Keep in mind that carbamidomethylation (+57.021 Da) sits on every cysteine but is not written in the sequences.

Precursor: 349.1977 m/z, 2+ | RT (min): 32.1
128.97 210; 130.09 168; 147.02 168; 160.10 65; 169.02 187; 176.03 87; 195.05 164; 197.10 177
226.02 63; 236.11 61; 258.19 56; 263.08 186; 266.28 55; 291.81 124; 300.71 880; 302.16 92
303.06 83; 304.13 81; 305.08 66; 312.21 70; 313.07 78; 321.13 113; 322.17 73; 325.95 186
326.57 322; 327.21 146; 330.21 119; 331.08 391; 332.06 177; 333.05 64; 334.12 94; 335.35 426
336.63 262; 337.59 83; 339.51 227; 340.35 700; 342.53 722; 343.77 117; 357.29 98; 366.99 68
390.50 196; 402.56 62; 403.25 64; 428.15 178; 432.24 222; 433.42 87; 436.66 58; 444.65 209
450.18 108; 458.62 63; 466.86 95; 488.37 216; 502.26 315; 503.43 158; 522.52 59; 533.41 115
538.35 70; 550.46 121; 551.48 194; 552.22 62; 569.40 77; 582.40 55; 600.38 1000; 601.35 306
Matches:
  PPAPSTK | almost certain
PTMs: none
Calculated monoisotopic mass: 696.3806 Da
Error: +0.3 ppm
Intensity explained: 38%
Bond coverage: 6 of 6
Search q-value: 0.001
Protein match: Fibroblast growth factor 10 (GIV79, Q5GAD7)
Taxon: Grouper iridovirus
Measured neutral mass: 696.381 Da
Cleavage: one end was not made by the enzyme
Residues whose order the peaks leave open: none
Fragment annotation: 147.02 is y1 | 195.05 is b2 | 266.28 is b3 | 300.71 is y6^2 | 335.35 is y3 | 340.35 is precursor-H2O^2 | 432.24 is y4 | 433.42 is y4+i | 450.18 is b5 | 551.48 is b6 | 582.40 is y6-H2O | 600.38 is y6 | 601.35 is y6+i

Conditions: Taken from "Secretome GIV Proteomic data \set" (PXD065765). Taxonomy: Grouper iridovirus. The peptides result from digestion with trypsin. Measured on LTQ Orbitrap Velos (CID). Expect fragment mass errors of up to 0.5 m/z.